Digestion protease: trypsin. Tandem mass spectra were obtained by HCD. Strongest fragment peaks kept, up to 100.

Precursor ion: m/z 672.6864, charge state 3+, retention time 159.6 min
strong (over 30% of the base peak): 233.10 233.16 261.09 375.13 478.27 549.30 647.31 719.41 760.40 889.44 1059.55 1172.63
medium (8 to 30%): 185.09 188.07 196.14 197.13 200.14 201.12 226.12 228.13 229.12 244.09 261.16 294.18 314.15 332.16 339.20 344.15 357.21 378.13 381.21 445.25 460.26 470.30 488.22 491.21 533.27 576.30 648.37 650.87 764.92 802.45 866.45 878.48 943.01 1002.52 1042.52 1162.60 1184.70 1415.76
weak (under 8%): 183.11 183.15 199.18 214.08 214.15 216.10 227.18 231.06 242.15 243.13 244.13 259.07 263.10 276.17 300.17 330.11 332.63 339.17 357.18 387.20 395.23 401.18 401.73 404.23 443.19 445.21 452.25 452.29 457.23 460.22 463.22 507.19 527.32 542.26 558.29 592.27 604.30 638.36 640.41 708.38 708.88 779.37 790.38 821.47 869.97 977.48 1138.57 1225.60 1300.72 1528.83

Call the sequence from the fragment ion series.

The precursor m/z of 672.6864 at charge 3+ translates to a neutral mass of 2015.037 Da.

We read the y series from the C-terminus, starting from water plus a proton (19.018):
y2 276.17: +257.15 = a gap that could be E + K, or R + T
y3 404.23: +128.06 = Q
y4 533.27: +129.04 = E
y5 647.31: +114.04 = N
y6 760.40: +113.09 = L/I
y7 889.44: +129.04 = E
y8 1002.52: +113.08 = L/I
y9 1059.55: +57.03 = G
y10 1172.63: +113.08 = L/I
y11 1300.72: +128.09 = K
y12 1415.76: +115.04 = D
y13 1528.83: +113.07 = L/I
Beyond the last y ion, up to the whole peptide (MH+): 487.21 = a gap, left open

The b series is read from the N-terminus and starts from a proton (1.007):
b2 261.09: +260.08 = a gap that could be E + M
b3 375.13: +114.04 = N
b4 488.22: +113.09 = L/I

Sequence with mass gaps: {260.08}NLLDKLGLELNEQ{257.15}. L stands for leucine or isoleucine, which have the same mass.

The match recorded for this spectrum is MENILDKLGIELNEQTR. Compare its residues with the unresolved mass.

The gap of 260.08 is ME, calculated 260.083.
The gap of 257.15 is TR, calculated 257.149.
Its calculated mass is 2015.036 Da, and the precursor gives 2015.037.

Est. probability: 99%
Assigned peaks: 276.17 [y2] | 404.23 [y3] | 533.27 [y4] | 647.31 [y5] | 760.40 [y6] | 889.44 [y7] | 1002.52 [y8] | 1059.55 [y9] | 1172.63 [y10] | 1300.72 [y11] | 650.87 [y11^2] | 1415.76 [y12] | 708.38 [y12^2] | 1528.83 [y13] | 764.92 [y13^2] | 821.47 [y14^2] | 878.48 [y15^2] | 943.01 [y16^2] | 261.09 [b2] | 375.13 [b3] | 488.22 [b4] | 387.20 [y3-NH3] | 1042.52 [y9-NH3] | 869.97 [y15-NH3^2] | 233.10 [a2] | 460.22 [a4] | 339.17 [int. ENI-H2O] | 357.18 [int. ENI] | 357.21 [int. LDK] | 470.30 [int. ILDK] | 708.88 [y12^2 isotope]
Likely interfering peptide: LFDDIWSGSQM[+15.9949]AVAPSFK/3 at m/z 672.32, with 261.16 [b2] | 294.18 [y2] | 381.21 [y3] | 478.27 [y4] | 491.21 [b4] | 549.30 [y5] | 604.30 [b5] | 648.37 [y6] | 719.41 [y7] | 790.38 [b6] | 866.45 [y8] | 1225.60 [y12]